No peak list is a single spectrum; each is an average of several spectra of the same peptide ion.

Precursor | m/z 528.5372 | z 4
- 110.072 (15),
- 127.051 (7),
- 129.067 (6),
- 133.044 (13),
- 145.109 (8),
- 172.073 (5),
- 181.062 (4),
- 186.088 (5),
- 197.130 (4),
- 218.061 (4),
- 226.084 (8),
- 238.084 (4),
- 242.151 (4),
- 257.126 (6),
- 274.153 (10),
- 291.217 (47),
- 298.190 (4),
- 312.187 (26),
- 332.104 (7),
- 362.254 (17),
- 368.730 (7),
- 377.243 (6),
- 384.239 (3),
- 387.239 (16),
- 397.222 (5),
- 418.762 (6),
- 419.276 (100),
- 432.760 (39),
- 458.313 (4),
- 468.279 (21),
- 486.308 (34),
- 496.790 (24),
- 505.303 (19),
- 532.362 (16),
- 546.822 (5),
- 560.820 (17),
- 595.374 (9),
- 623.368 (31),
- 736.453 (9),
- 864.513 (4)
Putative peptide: (itraq4)-EIVHIQAGQC(cam)GNQIGAK(itraq4)
Conf.: 70%
Could also be: (itraq4)-EIVHLQAGQC(cam)GNQIGAK(itraq4), probability 30%
Fragment assignments, assuming the first: y1 +K(itraq4) at 291.217 | y2 +A at 362.254 | y3 +G at 419.276 | y4 +I at 532.362 | b1 +(itraq4)-E at 274.153 | b2 +I at 387.239 | b3 +V at 486.308 | b4 +H at 623.368 | b4 2+ at 312.187 | b5 +I at 736.453 | b5 2+ at 368.730 | b6 +Q at 864.513 | b6 2+ at 432.760 | b7 2+ +A at 468.279 | b8 2+ +G at 496.790 | b9 2+ +Q at 560.820 | a3 at 458.313 | a4 at 595.374 | internal AG at 129.067 | internal GN at 172.073 | internal GQ at 186.088 | internal C(cam)G at 218.061 | internal IQ at 242.151 | internal QAG at 257.126 | internal C(cam)GN at 332.104 | immonium H at 110.072 | immonium C(cam) at 133.044 | intact tag at 145.109

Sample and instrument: The sample is from Plasmodium falciparum. Peptides were fragmented with HCD.